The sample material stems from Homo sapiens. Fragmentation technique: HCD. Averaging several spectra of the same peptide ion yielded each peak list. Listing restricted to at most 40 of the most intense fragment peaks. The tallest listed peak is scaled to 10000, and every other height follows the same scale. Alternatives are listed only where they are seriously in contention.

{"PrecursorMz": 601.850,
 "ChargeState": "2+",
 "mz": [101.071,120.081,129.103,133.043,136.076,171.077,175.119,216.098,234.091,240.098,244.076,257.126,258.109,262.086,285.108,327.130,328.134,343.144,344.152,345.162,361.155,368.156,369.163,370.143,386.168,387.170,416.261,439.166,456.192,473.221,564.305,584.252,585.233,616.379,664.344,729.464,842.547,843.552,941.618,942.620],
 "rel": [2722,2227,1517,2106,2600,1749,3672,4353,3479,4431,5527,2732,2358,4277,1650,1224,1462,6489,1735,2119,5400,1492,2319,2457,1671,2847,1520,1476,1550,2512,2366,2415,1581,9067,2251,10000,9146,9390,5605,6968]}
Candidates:
1) C[Carbamidomethyl]TVLLSLIQR (0.99)
Modified residues: carbamidomethylation on C1; Theoretical neutral mass: 1201.6853 Da; Intensity explained: 57%; Cleavages seen: 6 of 9; Protein match: Calpain-12 (CAPN12, Q6ZSI9); Protein positions: 424-433; Protein's organism: Homo sapiens; Order not fixed by the main ion series: C1-T2, S6-L7, I8-Q9
Peak annotations:
- y6, 729.464
- y7 isotope, 843.552
- y7, 842.547
- y5, 616.379
- b3-H2O, 343.144
- y8, 941.618
- b2-H2O, 244.076
- b3, 361.155
- b2, 262.086
- y1, 175.119
- a2, 234.091
- imm(Q), 101.071
- a1, 133.043
- b3-H2O isotope, 344.152
- y3, 416.261